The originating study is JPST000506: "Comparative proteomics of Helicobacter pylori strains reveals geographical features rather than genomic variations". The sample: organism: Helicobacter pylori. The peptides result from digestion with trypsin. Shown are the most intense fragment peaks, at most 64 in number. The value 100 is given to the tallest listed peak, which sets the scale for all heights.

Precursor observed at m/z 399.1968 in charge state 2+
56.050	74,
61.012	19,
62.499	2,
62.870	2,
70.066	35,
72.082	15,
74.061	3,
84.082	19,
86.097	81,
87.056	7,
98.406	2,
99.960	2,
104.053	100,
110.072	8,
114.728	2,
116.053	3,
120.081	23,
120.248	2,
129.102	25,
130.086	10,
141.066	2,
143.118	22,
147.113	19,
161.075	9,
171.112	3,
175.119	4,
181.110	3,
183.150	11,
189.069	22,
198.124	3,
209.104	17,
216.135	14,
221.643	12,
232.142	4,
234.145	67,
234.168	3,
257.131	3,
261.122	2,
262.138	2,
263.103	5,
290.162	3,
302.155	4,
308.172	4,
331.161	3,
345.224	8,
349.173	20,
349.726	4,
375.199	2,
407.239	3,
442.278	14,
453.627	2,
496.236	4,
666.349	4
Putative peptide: MGLFDSK
Match probability: 0.99
Chemical formula: C35H56N8O11S | Monoisotopic mass: 796.3789 Da | Precursor mass error: +0.2 ppm | Explained intensity: 62% | Bond coverage: 6 of 6 | Organism: Helicobacter pylori | Precursor neutral mass: 796.379 Da | Residues whose order the peaks leave open: none
Assignments: {"147.11": "y1", "234.15": "y2", "349.17": "y3", "496.24": "y4", "666.35": "y6", "189.07": "b2", "302.16": "b3", "129.10": "y1-H2O", "130.09": "y1-NH3", "216.14": "y2-H2O", "331.16": "y3-H2O", "161.08": "a2", "143.12": "internal-GL-CO", "171.11": "internal-GL", "263.10": "internal-FD", "84.08": "immonium K-NH3", "86.10": "immonium L/I", "104.05": "immonium M", "120.08": "immonium F"}